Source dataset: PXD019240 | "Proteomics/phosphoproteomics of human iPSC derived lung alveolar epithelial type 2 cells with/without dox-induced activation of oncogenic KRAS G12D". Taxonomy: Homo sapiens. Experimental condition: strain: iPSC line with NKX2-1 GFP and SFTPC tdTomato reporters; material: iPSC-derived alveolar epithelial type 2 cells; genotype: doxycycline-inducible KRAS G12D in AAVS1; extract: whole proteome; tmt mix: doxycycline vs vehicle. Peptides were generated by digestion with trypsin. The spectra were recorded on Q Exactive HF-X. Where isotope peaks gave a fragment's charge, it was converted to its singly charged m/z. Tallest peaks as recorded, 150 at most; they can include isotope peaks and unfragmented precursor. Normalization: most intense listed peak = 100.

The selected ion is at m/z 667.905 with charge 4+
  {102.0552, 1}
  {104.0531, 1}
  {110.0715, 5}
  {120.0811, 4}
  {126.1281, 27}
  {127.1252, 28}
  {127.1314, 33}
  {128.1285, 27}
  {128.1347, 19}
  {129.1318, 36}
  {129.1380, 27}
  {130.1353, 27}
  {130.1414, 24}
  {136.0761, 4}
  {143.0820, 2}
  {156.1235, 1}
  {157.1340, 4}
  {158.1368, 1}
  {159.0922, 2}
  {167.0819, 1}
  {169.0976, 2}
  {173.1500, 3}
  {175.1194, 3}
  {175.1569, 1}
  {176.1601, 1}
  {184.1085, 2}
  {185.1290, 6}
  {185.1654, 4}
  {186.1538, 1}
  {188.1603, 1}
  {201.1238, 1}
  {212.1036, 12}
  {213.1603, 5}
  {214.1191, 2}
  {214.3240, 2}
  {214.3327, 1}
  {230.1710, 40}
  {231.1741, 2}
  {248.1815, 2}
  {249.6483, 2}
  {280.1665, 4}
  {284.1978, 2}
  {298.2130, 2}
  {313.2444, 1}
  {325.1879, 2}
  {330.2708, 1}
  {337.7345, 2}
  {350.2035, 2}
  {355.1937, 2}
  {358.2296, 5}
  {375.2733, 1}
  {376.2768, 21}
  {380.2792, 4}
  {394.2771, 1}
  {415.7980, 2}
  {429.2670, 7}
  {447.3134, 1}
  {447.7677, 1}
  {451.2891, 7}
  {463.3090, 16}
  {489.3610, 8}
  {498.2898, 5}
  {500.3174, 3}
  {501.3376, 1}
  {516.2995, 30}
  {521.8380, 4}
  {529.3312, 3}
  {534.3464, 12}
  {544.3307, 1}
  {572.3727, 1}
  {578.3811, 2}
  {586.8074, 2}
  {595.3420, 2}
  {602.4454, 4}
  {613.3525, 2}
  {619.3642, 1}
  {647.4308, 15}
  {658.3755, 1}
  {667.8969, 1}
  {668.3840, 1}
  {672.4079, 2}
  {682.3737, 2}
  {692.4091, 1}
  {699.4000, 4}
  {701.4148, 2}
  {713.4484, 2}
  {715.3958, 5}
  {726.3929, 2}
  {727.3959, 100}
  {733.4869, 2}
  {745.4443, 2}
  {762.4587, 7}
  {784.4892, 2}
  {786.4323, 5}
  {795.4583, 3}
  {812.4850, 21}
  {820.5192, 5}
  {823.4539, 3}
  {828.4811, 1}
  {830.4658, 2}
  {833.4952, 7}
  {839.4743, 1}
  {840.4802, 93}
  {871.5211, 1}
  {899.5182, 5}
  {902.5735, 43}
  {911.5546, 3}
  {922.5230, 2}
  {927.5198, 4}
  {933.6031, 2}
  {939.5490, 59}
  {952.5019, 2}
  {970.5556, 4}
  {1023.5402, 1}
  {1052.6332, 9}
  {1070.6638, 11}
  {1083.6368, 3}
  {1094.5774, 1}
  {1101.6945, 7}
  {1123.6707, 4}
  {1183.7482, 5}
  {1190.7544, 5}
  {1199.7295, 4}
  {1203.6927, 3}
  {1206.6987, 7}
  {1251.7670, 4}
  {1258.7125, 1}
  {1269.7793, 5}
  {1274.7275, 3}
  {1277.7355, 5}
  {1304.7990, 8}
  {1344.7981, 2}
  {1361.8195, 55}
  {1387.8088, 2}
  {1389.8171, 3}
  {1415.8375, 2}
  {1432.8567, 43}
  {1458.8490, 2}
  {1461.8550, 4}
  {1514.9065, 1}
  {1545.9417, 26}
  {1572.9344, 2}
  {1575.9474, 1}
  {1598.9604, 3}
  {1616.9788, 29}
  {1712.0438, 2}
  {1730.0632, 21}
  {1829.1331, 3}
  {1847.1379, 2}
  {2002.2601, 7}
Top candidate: (+229.16)-QASPNIVIALAGNK(+229.16)ADLASK(+229.16), confident
Taxon: Homo sapiens | Observed mass: 2667.591 Da | Residues whose order the peaks leave open: none
Annotated peaks: 376.2768 y1; 463.3090 y2; 534.3464 y3; 647.4308 y4; 762.4587 y5; 833.4952 y6; 1190.7544 y7; 1304.7990 y8; 1361.8195 y9; 1432.8567 y10; 1545.9417 y11; 1616.9788 y12; 1730.0632 y13; 1829.1331 y14; 358.2296 b1; 429.2670 b2; 516.2995 b3; 613.3525 b4; 727.3959 b5; 840.4802 b6; 939.5490 b7; 1052.6332 b8; 1123.6707 b9; 1344.7981 y9-NH3; 672.4079 y9-H2O++; 1415.8375 y10-NH3; 1598.9604 y12-H2O; 1712.0438 y13-H2O; 498.2898 b3-H2O; 595.3420 b4-H2O; 823.4539 b6-NH3; 922.5230 b7-NH3; 699.4000 a5; 812.4850 a6; 911.5546 a7; 157.1340 int IA-CO; 184.1085 int PN-CO; 185.1290 int IA; 185.1654 int IV-CO; 212.1036 int PN; 213.1603 int IV; 284.1978 int VIA; 298.2130 int IAL; 325.1879 int PNI; 529.3312 int GNK(+229.16); 544.3307 int K(+229.16)AD; 658.3755 int NK(+229.16)AD; 230.1710 intact tag; 126.1281 tag reporter; 127.1252 tag reporter; 127.1314 tag reporter; 128.1285 tag reporter; 128.1347 tag reporter; 129.1318 tag reporter; 129.1380 tag reporter; 130.1353 tag reporter; 130.1414 tag reporter; 158.1368 int IA-CO iso1; 231.1741 intact tag iso1